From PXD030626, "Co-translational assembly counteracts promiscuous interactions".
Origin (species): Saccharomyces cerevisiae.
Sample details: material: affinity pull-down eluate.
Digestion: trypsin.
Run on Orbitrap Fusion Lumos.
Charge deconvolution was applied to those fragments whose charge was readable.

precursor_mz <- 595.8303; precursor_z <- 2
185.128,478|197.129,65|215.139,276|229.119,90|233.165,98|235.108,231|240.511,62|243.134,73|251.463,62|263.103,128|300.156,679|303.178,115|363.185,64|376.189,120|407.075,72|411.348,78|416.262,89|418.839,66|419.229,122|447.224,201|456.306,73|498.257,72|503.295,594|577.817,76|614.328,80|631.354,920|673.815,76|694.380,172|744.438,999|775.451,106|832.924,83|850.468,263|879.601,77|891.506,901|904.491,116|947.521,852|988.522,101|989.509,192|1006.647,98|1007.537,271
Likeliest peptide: AIDFLQSLQR, secure
Modified residues: none
Backbone bonds with an ion: 7 of 9
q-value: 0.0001
Protein: Transcription elongation factor SPT6 (SPT6, P23615)
Residues: 959-968
Organism: Saccharomyces cerevisiae
Neutral mass: 1189.646 Da
Order taken from the database: A1-I2, Q9-R10
Ion assignments:
* 185.13 = b2+
* 229.12 = int. ID
* 235.11 = int. DF-CO
* 263.10 = int. DF
* 300.16 = b3+
* 303.18 = y2+
* 376.19 = int. IDF
* 416.26 = y3+
* 419.23 = a4+
* 447.22 = b4+
* 503.30 = y4+
* 614.33 = y5-NH3+
* 631.35 = y5+
* 744.44 = y6+
* 891.51 = y7+
* 988.52 = y8-H2O+
* 989.51 = y8-NH3+